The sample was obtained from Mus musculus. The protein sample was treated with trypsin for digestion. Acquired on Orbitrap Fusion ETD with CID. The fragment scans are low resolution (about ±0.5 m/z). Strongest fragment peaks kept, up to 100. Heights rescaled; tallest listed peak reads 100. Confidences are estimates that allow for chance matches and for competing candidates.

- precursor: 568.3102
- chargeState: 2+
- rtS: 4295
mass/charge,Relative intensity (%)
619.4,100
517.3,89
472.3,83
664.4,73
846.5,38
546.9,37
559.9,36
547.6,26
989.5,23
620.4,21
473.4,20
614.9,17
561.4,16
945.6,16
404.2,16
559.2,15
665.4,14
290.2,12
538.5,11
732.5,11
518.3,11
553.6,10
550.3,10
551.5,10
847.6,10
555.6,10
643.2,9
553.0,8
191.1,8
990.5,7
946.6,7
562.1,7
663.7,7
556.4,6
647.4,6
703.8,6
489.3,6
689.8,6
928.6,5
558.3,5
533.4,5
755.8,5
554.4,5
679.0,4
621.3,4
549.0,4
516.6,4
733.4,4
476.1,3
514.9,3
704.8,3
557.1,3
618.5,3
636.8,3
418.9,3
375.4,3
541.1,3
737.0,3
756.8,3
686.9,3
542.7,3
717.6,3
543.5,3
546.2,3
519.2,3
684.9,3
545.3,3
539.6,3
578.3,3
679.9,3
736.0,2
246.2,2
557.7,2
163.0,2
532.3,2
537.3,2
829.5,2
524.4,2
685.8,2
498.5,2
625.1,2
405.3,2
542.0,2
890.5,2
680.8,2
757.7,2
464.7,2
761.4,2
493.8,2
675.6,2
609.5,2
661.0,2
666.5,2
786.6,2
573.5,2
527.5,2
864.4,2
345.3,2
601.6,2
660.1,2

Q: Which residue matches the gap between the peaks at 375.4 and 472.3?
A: The spacing of 96.9 matches proline (P), whose residue mass is 97.1.

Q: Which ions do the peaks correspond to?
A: a1 at 163.0, b1 at 191.1, y2 at 246.2, b2 at 290.2, y3 at 375.4, b3 at 404.2, b3 isotope at 405.3, y4 at 472.3, y4 isotope at 473.4, a4 at 489.3, b4 at 517.3, b4 isotope at 518.3, p-H2O++ at 559.2, y5 at 619.4, y5 isotope at 620.4, b5-NH3 at 647.4, b5 at 664.4, b5 isotope at 665.4, y6 at 732.5, b6 at 761.4, y7-NH3 at 829.5, y7 at 846.5, y7 isotope at 847.6, b7 at 890.5, y8-NH3 at 928.6, y8 at 945.6, y8 isotope at 946.6, b8 at 989.5, b8 isotope at 990.5

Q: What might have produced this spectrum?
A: [+43.0058]-FVNLFPEVK - 90%

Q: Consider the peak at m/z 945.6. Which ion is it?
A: Peak m/z 945.6 -> y8: the last 8 residues (VNLFPEVK), charge 1+.